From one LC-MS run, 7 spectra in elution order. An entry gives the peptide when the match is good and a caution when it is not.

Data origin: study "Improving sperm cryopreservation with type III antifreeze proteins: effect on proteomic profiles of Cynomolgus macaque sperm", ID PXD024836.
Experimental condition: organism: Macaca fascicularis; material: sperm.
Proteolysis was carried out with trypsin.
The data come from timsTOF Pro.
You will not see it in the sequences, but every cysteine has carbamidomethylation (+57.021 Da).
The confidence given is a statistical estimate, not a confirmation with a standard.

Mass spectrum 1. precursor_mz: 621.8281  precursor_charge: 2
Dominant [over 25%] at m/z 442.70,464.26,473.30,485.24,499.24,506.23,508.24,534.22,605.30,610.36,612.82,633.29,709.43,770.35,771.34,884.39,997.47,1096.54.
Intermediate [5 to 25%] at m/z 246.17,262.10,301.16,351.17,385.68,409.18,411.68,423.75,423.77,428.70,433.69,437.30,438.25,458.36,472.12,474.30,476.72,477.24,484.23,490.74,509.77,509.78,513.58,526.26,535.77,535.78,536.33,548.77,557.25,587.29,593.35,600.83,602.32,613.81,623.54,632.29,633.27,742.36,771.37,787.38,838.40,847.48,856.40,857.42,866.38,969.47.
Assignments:
246.17 y(2)+
385.68 b(7)++
423.75 y(7)++
433.69 b(8)-H2O++
442.70 b(8)++
464.26 int(VHNL)
473.30 y(4)+
499.24 b(9)++
506.23 a(5)+
509.78 y(9)++
534.22 b(5)+
548.77 b(10)++
605.30 a(6)+
610.36 y(5)+
612.82 prec-H2O++
633.29 b(6)+
709.43 y(6)+
742.36 a(7)+
770.35 b(7)+
856.40 a(8)+
866.38 b(8)-H2O+
884.39 b(8)+
997.47 b(9)+
1096.54 b(10)+
Suggested sequence: E[Dehydrated]LGDHVHNLVK
ID confidence: moderate
Lower-ranked matches: ELGD[Dehydrated]HVHNLVK [very low]
Localization is not certain.
Neutral mass: 1241.642 Da

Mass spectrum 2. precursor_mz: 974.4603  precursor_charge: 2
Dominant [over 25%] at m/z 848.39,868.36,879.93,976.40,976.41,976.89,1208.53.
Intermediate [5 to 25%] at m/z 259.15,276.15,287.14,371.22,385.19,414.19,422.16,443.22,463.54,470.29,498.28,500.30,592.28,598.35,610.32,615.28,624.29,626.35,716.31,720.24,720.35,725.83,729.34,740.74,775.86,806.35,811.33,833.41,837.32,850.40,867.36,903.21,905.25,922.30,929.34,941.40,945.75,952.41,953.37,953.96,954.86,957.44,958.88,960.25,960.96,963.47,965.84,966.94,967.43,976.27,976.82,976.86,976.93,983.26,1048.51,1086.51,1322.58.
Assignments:
276.15 y(2)+
371.22 y(3)-H2O+
498.28 b(5)+
598.35 a(6)+
626.35 b(6)+
725.83 y(12)++
848.39 y(7)+
1048.51 y(9)+
1208.53 y(10)+
1322.58 y(11)+
Suggested sequence: LGDIVQNCSLEDSQIEK
ID confidence: moderate
Neutral mass: 1946.906 Da

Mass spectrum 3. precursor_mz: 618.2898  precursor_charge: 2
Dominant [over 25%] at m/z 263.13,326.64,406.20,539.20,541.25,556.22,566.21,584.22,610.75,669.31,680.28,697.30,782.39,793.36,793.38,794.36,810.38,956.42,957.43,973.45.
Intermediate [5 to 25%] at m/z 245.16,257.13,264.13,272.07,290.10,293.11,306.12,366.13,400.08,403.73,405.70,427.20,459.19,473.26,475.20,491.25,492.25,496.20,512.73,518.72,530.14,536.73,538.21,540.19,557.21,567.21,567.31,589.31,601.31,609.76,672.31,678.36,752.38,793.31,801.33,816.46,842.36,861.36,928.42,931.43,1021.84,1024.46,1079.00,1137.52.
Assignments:
263.13 y(2)+
272.07 b(2)-NH3+
556.22 a(5)+
566.21 b(5)-H2O+
584.22 b(5)+
669.31 a(6)+
680.28 b(6)-NH3+
697.30 b(6)+
782.39 a(7)+
793.36 b(7)-NH3+
794.36 b(7)-NH3+ isotope
810.38 b(7)+
956.42 b(8)-NH3+
957.43 b(8)-NH3+ isotope
973.45 b(8)+
Suggested sequence: QCTGHIIYPF
ID confidence: moderate
Neutral mass: 1234.565 Da

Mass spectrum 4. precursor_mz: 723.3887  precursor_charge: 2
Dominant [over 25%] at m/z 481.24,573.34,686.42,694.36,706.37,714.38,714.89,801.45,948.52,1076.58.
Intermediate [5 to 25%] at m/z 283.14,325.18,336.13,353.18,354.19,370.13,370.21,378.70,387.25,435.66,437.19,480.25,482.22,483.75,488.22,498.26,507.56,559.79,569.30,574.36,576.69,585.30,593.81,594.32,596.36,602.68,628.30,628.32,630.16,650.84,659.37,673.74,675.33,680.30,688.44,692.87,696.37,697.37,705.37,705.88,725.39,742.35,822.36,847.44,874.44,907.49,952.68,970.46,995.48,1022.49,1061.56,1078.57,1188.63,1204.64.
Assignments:
353.18 b(3)-NH3+
370.21 b(3)+
480.25 b(4)-H2O+
481.24 b(4)-NH3+
498.26 b(4)+
573.34 y(4)+
593.81 y(9)-H2O++
594.32 y(9)-NH3++
628.30 b(5)-NH3+
650.84 y(10)-NH3++
659.37 y(10)++
686.42 y(5)+
714.38 prec-H2O++
714.89 prec-NH3++
742.35 b(6)-H2O+
801.45 y(6)+
948.52 y(7)+
1076.58 y(8)+
1204.64 y(9)+
Suggested sequence: QLQQFDLWVLR
ID confidence: very high
Molecular formula: C68H104N18O17 | Neutral mass: 1444.763 Da | Termini: one end was not made by the enzyme | Residues the ladder does not order: W8-R11

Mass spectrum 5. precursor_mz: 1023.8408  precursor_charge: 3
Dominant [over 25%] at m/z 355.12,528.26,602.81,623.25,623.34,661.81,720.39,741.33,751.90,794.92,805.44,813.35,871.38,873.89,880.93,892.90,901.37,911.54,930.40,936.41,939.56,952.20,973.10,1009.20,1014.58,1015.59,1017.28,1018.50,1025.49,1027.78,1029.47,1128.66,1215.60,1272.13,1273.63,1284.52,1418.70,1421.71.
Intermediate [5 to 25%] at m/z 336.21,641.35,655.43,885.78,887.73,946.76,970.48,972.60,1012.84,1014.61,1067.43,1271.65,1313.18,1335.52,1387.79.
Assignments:
528.26 b(5)+
623.25 int(PDHCI)
623.34 b(6)-H2O+
641.35 b(6)+
720.39 b(7)-H2O+
794.92 y(16)++
892.90 b(16)++
936.41 b(17)++
1014.58 y(10)+
1015.59 y(10)+ isotope
1271.65 y(24)++
1418.70 b(27)++
Suggested sequence: EVEAVIPDHCIFASN[Deamidated]TSALPISEIAAVSK
ID confidence: low
Neutral mass: 3068.501 Da

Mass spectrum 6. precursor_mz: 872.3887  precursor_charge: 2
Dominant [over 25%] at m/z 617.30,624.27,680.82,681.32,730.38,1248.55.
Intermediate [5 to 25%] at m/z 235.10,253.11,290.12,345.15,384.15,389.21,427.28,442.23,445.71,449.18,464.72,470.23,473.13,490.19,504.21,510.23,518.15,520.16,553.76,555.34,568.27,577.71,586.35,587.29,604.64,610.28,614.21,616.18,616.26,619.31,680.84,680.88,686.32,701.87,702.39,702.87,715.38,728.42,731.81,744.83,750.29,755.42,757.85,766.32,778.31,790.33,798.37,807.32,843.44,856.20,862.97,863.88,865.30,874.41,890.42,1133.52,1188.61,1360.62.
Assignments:
384.15 y(3)+
470.23 b(4)+
617.30 b(5)+
702.39 a(6)+
730.38 b(6)+
863.88 prec-NH3++
890.42 b(7)+
1360.62 b(11)+
Suggested sequence: LPCVFICENNLYAM
ID confidence: high
Molecular formula: C77H118N18O22S3 | Neutral mass: 1742.763 Da | Termini: one end was not made by the enzyme | Residues the ladder does not order: L1-V4, E8-L11, Y12-M14

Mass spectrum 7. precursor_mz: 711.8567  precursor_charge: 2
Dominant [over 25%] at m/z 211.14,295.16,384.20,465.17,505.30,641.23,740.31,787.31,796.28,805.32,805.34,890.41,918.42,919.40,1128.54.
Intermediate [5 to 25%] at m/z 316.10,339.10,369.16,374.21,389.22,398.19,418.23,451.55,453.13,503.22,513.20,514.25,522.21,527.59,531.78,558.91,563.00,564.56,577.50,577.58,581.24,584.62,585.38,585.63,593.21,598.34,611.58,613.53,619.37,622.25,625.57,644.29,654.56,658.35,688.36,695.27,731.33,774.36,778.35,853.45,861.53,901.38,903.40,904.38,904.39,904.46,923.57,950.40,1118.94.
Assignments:
295.16 y(2)+
389.22 b(3)+
505.30 y(4)+
805.34 b(7)+
901.38 b(8)-NH3+
918.42 b(8)+
Suggested sequence: LFQEDDGIPLYL
ID confidence: moderate
Neutral mass: 1421.699 Da